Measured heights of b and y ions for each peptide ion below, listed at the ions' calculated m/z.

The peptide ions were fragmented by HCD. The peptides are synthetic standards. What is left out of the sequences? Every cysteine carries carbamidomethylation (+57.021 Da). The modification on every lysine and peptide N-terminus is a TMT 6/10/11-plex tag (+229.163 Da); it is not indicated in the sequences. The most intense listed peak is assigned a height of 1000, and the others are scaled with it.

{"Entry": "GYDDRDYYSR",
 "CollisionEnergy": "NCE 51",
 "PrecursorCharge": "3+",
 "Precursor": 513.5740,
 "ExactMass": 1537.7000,
 "ms2": {"175.119": [1000, "y1"], "262.151": [320, "y2"], "287.192": [540, "b1"], "418.709": [60, "b5++"], "425.214": [300, "y3"], "430.206": [80, "y6++"], "450.255": [260, "b2"], "476.222": [150, "b6++"], "487.720": [30, "y7++"], "565.282": [480, "b3"], "588.278": [400, "y4"], "680.309": [220, "b4"], "703.305": [230, "y5"]}}

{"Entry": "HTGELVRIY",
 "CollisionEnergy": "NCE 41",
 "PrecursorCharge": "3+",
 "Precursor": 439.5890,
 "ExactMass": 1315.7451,
 "ms2": {"182.081": [90, "y1"], "184.118": [650, "b1++"], "226.137": [90, "y3++"], "234.642": [150, "b2++"], "263.153": [130, "b3++"], "295.165": [80, "y2"], "327.674": [90, "b4++"], "367.229": [1000, "b1"], "384.216": [30, "b5++"], "451.266": [300, "y3"], "468.277": [90, "b2"], "525.298": [210, "b3"], "550.335": [610, "y4"], "654.341": [290, "b4"], "663.419": [460, "y5"], "767.425": [50, "b5"], "792.461": [140, "y6"], "849.483": [250, "y7"], "950.531": [30, "y8"]}}

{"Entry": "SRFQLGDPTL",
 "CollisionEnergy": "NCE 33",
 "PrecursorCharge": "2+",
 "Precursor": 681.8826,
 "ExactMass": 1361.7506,
 "ms2": {"233.150": [10, "y2"], "330.202": [60, "y3"], "517.285": [1000, "b7++"], "565.811": [30, "b8++"], "616.335": [60, "b9++"], "1033.563": [50, "b7"]}}

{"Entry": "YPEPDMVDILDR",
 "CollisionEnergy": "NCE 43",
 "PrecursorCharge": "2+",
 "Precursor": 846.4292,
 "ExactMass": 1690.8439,
 "ms2": {"175.119": [1000, "y1"], "290.146": [90, "y2"], "393.234": [600, "b1"], "403.230": [100, "y3"], "431.229": [30, "y7++"], "490.286": [40, "b2"], "516.314": [760, "y4"], "619.329": [220, "b3"], "631.341": [80, "y5"], "730.409": [30, "y6"], "831.409": [220, "b5"], "861.450": [300, "y7"], "962.449": [60, "b6"], "976.477": [40, "y8"], "1073.530": [180, "y9"], "1176.544": [80, "b8"], "1299.625": [120, "y11"], "1517.740": [10, "b11"]}}

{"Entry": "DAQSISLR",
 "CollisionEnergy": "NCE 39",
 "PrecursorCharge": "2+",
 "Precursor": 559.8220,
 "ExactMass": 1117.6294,
 "ms2": {"175.119": [1000, "y1"], "288.203": [90, "y2"], "345.197": [430, "b1"], "375.235": [90, "y3"], "416.234": [250, "b2"], "488.319": [60, "y4"], "544.293": [390, "b3"], "575.351": [100, "y5"], "631.325": [590, "b4"], "703.410": [70, "y6"], "744.409": [220, "b5"], "774.447": [510, "y7"], "831.441": [290, "b6"], "944.525": [80, "b7"]}}

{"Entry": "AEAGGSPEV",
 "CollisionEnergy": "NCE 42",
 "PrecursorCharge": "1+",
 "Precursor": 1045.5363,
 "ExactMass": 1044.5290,
 "ms2": {"247.129": [10, "y2"], "301.207": [610, "b1"], "344.182": [120, "y3"], "430.250": [1000, "b2"], "501.287": [310, "b3"], "558.308": [400, "b4"], "615.330": [400, "b5"], "702.362": [130, "b6"], "928.457": [10, "b8"]}}

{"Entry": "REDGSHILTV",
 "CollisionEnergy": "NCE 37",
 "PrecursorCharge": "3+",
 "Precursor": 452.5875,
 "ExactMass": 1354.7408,
 "ms2": {"110.071": [110, "imm(H)"], "118.086": [30, "y1"], "219.134": [110, "y2"], "315.674": [80, "b3++"], "344.185": [20, "b4++"], "387.701": [110, "b5++"], "456.230": [1000, "b6++"], "512.772": [100, "b7++"], "569.314": [10, "b8++"], "630.341": [20, "b3"], "774.394": [40, "b5"], "911.453": [40, "b6"]}}

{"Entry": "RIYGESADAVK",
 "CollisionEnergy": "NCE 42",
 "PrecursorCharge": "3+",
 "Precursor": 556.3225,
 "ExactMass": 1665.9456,
 "ms2": {"193.639": [120, "b1++"], "238.176": [10, "y2++"], "250.181": [20, "b2++"], "331.713": [20, "b3++"], "360.224": [50, "b4++"], "376.276": [1000, "y1"], "386.271": [100, "b1"], "410.242": [20, "y6++"], "424.745": [280, "b5++"], "468.261": [200, "b6++"], "475.344": [460, "y2"], "499.355": [20, "b2"], "503.780": [70, "b7++"], "546.381": [440, "y3"], "561.293": [980, "b8++"], "596.812": [130, "b9++"], "661.408": [220, "y4"], "662.419": [80, "b3"], "719.440": [30, "b4"], "732.445": [70, "y5"], "819.477": [50, "y6"], "848.483": [60, "b5"], "935.515": [30, "b6"], "1005.541": [10, "y8"], "1006.552": [20, "b7"], "1121.579": [170, "b8"], "1192.616": [40, "b9"], "1291.684": [10, "b10"]}}

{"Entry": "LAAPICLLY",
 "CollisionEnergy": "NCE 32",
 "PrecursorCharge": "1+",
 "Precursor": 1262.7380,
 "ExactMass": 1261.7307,
 "ms2": {"295.165": [10, "y2"], "343.254": [220, "b1"], "414.291": [560, "b2"], "485.328": [1000, "b3"], "568.280": [20, "y4"], "582.381": [120, "b4"], "695.465": [280, "b5"], "778.417": [90, "y6"], "849.454": [30, "y7"], "855.496": [470, "b6"], "968.580": [410, "b7"], "1081.664": [320, "b8"]}}

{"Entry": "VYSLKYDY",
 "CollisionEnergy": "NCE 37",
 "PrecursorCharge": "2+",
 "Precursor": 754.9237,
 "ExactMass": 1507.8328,
 "ms2": {"329.239": [780, "b1"], "492.302": [410, "b2"], "525.342": [320, "b5++"], "579.334": [480, "b3"], "606.873": [130, "b6++"], "664.387": [1000, "b7++"], "692.418": [340, "b4"], "817.429": [300, "y4"], "930.513": [140, "y5"], "1017.545": [370, "y6"], "1180.609": [510, "y7"]}}

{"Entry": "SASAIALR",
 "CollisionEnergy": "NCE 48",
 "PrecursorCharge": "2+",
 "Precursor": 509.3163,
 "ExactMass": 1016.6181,
 "ms2": {"175.119": [1000, "y1"], "288.203": [80, "y2"], "317.202": [170, "b1"], "359.240": [60, "y3"], "388.239": [140, "b2"], "472.324": [40, "y4"], "475.271": [490, "b3"], "543.361": [30, "y5"], "546.308": [910, "b4"], "630.393": [40, "y6"], "659.393": [300, "b5"], "701.430": [40, "y7"], "730.430": [100, "b6"]}}

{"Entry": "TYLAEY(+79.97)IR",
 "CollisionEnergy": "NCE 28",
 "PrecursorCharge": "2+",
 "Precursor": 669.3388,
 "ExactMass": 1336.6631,
 "ms2": {"175.119": [1000, "y1"], "288.203": [110, "y2"], "331.218": [580, "b1"], "494.281": [400, "b2"], "531.233": [430, "y3"], "607.365": [540, "b3"], "678.402": [360, "b4"], "731.312": [570, "y5"], "807.445": [500, "b5"], "844.396": [360, "y6"], "1007.460": [370, "y7"], "1050.475": [330, "b6"], "1163.559": [430, "b7"]}}

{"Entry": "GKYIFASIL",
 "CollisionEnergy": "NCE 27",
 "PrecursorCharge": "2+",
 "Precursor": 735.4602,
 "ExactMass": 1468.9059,
 "ms2": {"245.186": [40, "y2"], "460.802": [130, "b4++"], "534.336": [190, "b5++"], "550.324": [10, "y5"], "569.855": [360, "b6++"], "613.371": [910, "b7++"], "669.913": [1000, "b8++"], "807.513": [10, "b3"], "920.597": [30, "b4"], "1067.665": [20, "b5"], "1138.703": [20, "b6"], "1225.734": [20, "b7"]}}

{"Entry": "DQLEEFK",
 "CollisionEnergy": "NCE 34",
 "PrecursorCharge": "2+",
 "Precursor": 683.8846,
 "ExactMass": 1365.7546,
 "ms2": {"345.197": [1000, "b1"], "376.276": [150, "y1"], "473.256": [90, "b2"], "523.344": [120, "y2"], "586.340": [40, "b3"], "652.387": [100, "y3"], "715.382": [60, "b4"], "781.429": [50, "y4"], "844.425": [60, "b5"], "894.513": [60, "y5"], "991.493": [20, "b6"], "1022.572": [280, "y6"]}}